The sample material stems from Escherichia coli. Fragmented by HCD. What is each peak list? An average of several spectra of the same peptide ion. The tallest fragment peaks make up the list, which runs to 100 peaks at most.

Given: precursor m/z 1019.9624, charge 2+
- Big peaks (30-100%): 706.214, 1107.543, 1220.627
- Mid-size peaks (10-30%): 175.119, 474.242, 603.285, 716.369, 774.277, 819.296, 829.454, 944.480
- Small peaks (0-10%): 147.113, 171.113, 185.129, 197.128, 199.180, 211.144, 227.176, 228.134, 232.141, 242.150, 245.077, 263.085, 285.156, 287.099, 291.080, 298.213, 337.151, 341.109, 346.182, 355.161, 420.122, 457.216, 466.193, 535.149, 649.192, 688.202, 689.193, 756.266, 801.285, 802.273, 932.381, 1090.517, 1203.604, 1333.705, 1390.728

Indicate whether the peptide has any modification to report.
Yes. What should be reported: cyclised carbamidomethylation on C1.

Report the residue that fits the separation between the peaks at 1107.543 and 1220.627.
The residue mass of leucine or isoleucine (L/I) is 113.084, which matches the gap of 113.084.

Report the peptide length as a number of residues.
Peptide length = 17 residues.

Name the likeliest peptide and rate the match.
  C(pyrocam)FEDNGLLYDLLEQNGR (99%)

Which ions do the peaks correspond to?
y1 +R 175.119, y2 +G 232.141, y3 +N 346.182, y4 +Q 474.242, y5 +E 603.285, y6 +L 716.369, y7 +L 829.454, y8 +D 944.480, y9 +Y 1107.543, y10 +L 1220.627, y11 +L 1333.705, y12 +G 1390.728, b2 +C(pyrocam)F 291.080, b3 +E 420.122, b4 +D 535.149, b5 +N 649.192, b6 +G 706.214, b7 +L 819.296, b8 +L 932.381, y4-NH3 457.216, y9-NH3 1090.517, y10-NH3 1203.604, b6-H2O 688.202, b6-NH3 689.193, b7-H2O 801.285, b7-NH3 802.273, a2 263.085, internal-GL 171.113, internal-LL-CO 199.180, internal-LL 227.176, internal-ED 245.077, internal-NGL 285.156, internal-DNG 287.099

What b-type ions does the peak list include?
b2, b3, b4, b5, b6, b7 and b8.

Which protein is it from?
Regulator of ribonuclease activity A (rraA, P0A8R0), residues 41 to 57.

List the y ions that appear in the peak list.
y1, y2, y3, y4, y5, y6, y7, y8, y9, y10, y11 and y12.